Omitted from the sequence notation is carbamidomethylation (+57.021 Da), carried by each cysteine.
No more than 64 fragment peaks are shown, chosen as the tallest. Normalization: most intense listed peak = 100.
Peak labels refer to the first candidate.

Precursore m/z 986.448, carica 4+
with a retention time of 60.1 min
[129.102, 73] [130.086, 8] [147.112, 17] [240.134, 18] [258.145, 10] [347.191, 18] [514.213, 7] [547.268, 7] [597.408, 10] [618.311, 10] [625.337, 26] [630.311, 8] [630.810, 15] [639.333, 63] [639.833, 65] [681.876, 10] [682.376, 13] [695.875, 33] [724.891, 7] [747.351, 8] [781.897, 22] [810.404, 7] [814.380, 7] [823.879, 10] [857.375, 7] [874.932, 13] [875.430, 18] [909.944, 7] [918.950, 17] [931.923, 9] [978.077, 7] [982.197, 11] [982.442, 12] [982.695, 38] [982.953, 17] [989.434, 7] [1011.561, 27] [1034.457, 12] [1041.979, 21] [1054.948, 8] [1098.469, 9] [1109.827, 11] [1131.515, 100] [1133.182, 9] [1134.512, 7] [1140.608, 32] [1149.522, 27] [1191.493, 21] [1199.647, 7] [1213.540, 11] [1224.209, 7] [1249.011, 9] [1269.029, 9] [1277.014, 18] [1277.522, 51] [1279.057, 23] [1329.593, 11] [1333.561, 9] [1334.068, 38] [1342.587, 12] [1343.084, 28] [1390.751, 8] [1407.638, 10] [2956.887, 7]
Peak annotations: y1+ +K 147.112, y3+ +AE 347.191, y5+ +AE 547.268, y6+ +A 618.311, y7+ +E 747.351, y10+ +ATD 1034.457, y11+ +P 1131.515, y12++ +K 630.311, y24++ 1277.014, y25++ +I 1333.561, y27+++ +EH 978.077, b5+ 597.408, b9+ 1011.561, b10+ +E 1140.608, b11++ +H 639.333, b12+ +I 1390.751, b12++ 695.875, b14++ +GD 781.897, b15++ +G 810.404, b16++ +E 874.932, b21++ 1149.522, b22++ +Q 1213.540, b24++ +EE 1342.587, y1-H2O+ 129.102, y1-NH3+ 130.086, y2-H2O+ 258.145, y15-H2O++ 814.380, b11-NH3++ 630.810, b17-NH3++ 909.944, b24-NH3++ 1334.068, prec-NH3++++ 982.197, int(PATDE) 514.213, b11++ iso1 639.833, b16++ iso1 875.430, prec-NH3++++ iso1 982.442, prec-NH3++++ iso2 982.695, prec-NH3++++ iso3 982.953, y24++ iso1 1277.522, b24++ iso1 1343.084
Candidate sequences:
#1 IRTLLGQNDEHIGDGESMDTDQEEKPATDEAAEAEK, 99%
PTMs: none
Intensity explained: 75%
Bond coverage: 18 of 35
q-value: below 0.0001
From protein: E3 ubiquitin-protein ligase (LOC113500132, A0A7E5W7Z3)
Species: Trichoplusia ni
Neutral mass: 3941.763 Da
Order taken from the database: I1-L5, G6-D9, G13-D14, S17-D21, A27-D29, A32-E33, A34-E35

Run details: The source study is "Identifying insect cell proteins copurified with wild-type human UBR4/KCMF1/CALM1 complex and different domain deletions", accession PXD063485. Sample species: Trichoplusia ni. Recorded for this sample: strain: High Five cells; material: purified recombinant human UBR4/KCMF1/CALM1 complex with copurified insect proteins; extract: HisTrap affinity and size-exclusion purification. Digestion protease: trypsin. These are HCD spectra acquired on Orbitrap Exploris 480.